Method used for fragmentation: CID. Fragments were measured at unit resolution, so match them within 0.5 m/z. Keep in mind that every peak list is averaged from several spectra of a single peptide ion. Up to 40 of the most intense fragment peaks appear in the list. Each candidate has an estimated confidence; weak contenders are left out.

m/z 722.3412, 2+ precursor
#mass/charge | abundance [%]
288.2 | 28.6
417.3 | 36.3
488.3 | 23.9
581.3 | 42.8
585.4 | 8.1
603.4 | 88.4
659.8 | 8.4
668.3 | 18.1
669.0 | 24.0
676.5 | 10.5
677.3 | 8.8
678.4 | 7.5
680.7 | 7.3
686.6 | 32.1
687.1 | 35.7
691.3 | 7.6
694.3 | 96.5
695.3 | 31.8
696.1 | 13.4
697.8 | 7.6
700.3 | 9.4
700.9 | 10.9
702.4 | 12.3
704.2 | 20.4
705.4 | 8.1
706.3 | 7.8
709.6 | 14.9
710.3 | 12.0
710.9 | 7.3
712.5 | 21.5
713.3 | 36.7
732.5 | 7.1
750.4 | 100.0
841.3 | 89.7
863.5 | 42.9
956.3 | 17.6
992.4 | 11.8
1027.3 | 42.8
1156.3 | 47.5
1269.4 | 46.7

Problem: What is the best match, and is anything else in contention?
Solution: Q[Gln->pyro-Glu]PDQELFDAELR
Chance of being right: 0.99
Could also be: none

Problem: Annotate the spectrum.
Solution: y6+ (750.4), b6+ (694.3), b7+ (841.3), y5+ (603.4), b10+ (1156.3), b11+ (1269.4), y7+ (863.5), b5+ (581.3), b9+ (1027.3), prec-H2O++ (713.3), y3+ (417.3), b6+ M+1 (695.3), y2+ (288.2), y4+ (488.3), b8+ (956.3), y8+ (992.4), y5-H2O+ (585.4), y6-H2O+ (732.5)

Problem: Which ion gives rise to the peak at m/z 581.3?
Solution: m/z 581.3: b5+, the first 5 residues (QPDQE), charge 1+.

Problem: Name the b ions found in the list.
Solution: b5, b6, b7, b8, b9, b10 and b11.

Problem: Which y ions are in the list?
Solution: y2, y3, y4, y5, y6, y7 and y8.